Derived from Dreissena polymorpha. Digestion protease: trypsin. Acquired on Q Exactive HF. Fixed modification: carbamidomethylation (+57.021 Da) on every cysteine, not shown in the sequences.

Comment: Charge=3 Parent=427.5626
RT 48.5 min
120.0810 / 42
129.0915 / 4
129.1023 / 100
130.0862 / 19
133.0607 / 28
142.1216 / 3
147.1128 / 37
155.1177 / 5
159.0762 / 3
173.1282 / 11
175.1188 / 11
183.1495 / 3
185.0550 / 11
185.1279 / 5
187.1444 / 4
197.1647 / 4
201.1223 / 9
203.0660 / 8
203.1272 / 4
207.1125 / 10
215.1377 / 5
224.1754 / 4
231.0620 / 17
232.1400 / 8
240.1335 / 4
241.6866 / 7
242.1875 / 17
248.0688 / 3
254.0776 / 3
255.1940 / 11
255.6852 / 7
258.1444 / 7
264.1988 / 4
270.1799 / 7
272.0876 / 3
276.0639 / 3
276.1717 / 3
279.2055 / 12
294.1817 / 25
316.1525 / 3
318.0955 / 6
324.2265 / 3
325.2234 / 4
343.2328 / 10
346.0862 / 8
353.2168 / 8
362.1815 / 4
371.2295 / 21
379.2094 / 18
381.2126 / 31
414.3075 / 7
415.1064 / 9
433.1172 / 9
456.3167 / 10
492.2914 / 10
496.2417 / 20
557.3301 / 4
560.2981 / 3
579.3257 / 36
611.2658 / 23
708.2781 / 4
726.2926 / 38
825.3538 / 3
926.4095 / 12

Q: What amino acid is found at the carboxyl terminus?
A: K, lysine.

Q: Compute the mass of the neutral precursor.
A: Multiplying (m/z − 1.00728) by 3 gives a neutral mass of 1279.666 Da.

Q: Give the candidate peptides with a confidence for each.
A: IKITVDDDSFK (firm, 99%)

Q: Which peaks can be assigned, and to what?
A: 120.0810: immonium F | 129.1023: y1-H2O | 130.0862: y1-NH3 | 147.1128: y1 | 224.1754: b2-H2O | 242.1875: b2 | 276.1717: y2-H2O | 294.1817: y2 | 316.1525: internal TVD | 318.0955: internal DDS | 325.2234: internal KIT-H2O | 343.2328: internal KIT | 346.0862: internal DDD | 381.2126: y3 | 433.1172: internal DDDS | 456.3167: b4 | 496.2417: y4 | 611.2658: y5 | 708.2781: y6-H2O | 726.2926: y6 | 825.3538: y7 | 926.4095: y8

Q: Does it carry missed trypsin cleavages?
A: Cleavage was missed after K2, for a total of 1.

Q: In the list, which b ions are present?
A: b2 and b4.

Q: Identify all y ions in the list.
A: y1, y2, y3, y4, y5, y6, y7 and y8.

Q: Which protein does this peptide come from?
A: Galectin (DPMN_087444, A0A9D4KST6), residues 99 to 109; the same sequence is also encoded elsewhere (other genes: 3).